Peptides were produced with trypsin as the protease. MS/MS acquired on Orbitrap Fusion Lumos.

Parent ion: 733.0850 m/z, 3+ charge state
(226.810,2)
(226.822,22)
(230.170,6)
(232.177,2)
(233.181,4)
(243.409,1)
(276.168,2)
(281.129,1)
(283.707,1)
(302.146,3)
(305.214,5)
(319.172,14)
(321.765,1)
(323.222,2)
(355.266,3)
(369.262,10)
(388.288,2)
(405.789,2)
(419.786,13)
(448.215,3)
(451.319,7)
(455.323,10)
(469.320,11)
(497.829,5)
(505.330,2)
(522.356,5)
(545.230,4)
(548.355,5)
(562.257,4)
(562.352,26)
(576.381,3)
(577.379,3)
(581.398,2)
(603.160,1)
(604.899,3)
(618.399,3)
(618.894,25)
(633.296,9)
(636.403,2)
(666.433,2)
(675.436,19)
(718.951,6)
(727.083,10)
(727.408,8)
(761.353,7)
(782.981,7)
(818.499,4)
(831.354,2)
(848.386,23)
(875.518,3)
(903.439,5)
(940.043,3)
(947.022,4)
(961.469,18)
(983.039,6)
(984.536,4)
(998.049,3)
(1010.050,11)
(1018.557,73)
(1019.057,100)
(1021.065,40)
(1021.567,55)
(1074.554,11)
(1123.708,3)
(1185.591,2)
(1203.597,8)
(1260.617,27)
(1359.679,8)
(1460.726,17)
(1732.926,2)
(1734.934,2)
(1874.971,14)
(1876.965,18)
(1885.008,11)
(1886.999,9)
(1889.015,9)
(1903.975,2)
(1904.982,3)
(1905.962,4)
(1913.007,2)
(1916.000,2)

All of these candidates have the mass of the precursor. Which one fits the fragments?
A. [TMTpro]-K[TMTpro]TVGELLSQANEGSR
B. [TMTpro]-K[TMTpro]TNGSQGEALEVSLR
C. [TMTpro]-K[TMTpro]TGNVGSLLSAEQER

(A)

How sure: 0.99
What each peak is:
302.146 y3-NH3
305.214 intact tag
319.172 y3
369.262 b1^2+
419.786 b2^2+
448.215 y4
469.320 b3^2+
497.829 b4^2+
545.230 y5-NH3
562.257 y5
562.352 b5^2+
618.894 b6^2+
633.296 y6
666.433 b7-H2O^2+
675.436 b7^2+
718.951 b8^2+
727.083 precursor-H2O^3+
727.408 precursor-NH3^3+
761.353 y7
782.981 b9^2+
818.499 b10^2+
831.354 y8-NH3
848.386 y8
875.518 b11^2+
940.043 b12^2+
961.469 y9
1074.554 y10
1185.591 y11-H2O
1203.597 y11
1260.617 y12
1359.679 y13
1460.726 y14